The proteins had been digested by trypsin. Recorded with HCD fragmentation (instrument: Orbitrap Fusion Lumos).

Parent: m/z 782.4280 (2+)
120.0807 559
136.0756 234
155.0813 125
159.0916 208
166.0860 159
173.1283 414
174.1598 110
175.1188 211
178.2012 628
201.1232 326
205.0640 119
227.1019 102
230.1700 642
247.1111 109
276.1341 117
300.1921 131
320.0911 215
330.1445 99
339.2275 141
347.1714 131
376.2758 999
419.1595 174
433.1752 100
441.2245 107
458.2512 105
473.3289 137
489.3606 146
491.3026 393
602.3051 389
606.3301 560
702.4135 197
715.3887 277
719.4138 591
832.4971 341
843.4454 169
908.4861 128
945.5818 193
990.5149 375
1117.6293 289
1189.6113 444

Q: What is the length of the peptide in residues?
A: 12 residues in total.

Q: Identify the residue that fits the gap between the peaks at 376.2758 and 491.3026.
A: That is a gap of 115.0268, so it matches aspartate (D) (residue mass 115.0269).

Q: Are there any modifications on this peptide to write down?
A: Yes, record oxidation on M4 and a TMT 6/10/11-plex tag on K12.

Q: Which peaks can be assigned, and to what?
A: 376.2758 y1 | 491.3026 y2 | 606.3301 y3 | 719.4138 y4 | 832.4971 y5 | 945.5818 y6 | 1117.6293 y8 | 201.1232 b2 | 300.1921 b3 | 173.1283 a2 | 320.0911 int(M(ox)GD) | 419.1595 int(VM(ox)GD) | 433.1752 int(M(ox)GDL) | 230.1700 cleaved tag

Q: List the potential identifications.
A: TVVM(ox)GDLLIDDK(tmt)
Match probability: 99%

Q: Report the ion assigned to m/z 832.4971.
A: m/z 832.4971, ion y5, the last 5 residues (LIDDK), charge 1+.

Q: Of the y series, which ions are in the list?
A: y1, y2, y3, y4, y5, y6 and y8.

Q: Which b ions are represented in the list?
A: b2 and b3.

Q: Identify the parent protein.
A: 5'(3')-deoxyribonucleotidase, cytosolic type (Nt5c, Q9JM14), residues 137 to 148.